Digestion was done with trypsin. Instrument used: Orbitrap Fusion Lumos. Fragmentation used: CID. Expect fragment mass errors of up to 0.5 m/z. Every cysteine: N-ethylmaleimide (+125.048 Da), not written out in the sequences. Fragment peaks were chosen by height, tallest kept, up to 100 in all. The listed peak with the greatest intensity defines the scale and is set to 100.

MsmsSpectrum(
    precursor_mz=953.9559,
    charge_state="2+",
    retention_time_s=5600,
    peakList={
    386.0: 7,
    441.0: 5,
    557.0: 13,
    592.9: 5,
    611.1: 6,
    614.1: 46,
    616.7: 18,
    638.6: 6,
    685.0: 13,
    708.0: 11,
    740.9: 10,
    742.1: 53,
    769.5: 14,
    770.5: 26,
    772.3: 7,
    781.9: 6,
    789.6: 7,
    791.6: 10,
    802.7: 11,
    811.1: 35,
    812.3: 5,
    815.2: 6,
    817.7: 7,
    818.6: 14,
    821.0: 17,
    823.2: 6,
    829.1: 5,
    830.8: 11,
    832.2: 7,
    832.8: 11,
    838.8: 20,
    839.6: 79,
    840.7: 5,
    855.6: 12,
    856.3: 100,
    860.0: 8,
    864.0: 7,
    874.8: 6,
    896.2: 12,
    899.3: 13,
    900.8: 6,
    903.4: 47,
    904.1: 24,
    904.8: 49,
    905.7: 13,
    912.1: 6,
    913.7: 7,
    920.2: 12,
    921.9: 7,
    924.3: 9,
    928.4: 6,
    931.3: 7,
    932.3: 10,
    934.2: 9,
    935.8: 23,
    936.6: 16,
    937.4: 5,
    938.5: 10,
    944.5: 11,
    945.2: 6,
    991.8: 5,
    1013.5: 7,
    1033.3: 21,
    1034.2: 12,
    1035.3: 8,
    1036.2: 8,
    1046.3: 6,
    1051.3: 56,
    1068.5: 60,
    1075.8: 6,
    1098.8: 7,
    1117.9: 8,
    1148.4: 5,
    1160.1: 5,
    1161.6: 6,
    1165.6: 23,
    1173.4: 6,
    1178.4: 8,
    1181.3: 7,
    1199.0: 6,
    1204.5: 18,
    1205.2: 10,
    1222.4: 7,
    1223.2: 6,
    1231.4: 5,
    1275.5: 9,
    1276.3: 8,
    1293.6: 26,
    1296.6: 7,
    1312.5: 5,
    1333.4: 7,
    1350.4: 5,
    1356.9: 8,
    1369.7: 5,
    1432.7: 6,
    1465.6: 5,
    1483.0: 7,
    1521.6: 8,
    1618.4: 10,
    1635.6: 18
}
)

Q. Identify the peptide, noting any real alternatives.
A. DLGPCDILVNGAGGNNPR (prob. 99%)

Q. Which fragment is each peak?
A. 386.0: y3 | 557.0: y5 | 611.1: b5 | 614.1: y6 | 685.0: y7 | 708.0: b6-H2O | 742.1: y8 | 839.6: y16^2+ or b7 | 856.3: y9 | 924.3: a8 | 934.2: b8-H2O | 1033.3: b9-H2O | 1034.2: b9-H2O isotope | 1051.3: b9 | 1068.5: y11 | 1148.4: b10-NH3 | 1165.6: b10 | 1204.5: b11-H2O | 1222.4: b11 | 1275.5: b12-H2O | 1276.3: b12-H2O isotope | 1293.6: b12 | 1296.6: y13 | 1333.4: b13-NH3 | 1350.4: b13 | 1521.6: b15 | 1635.6: b16

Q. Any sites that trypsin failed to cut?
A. No missed sites.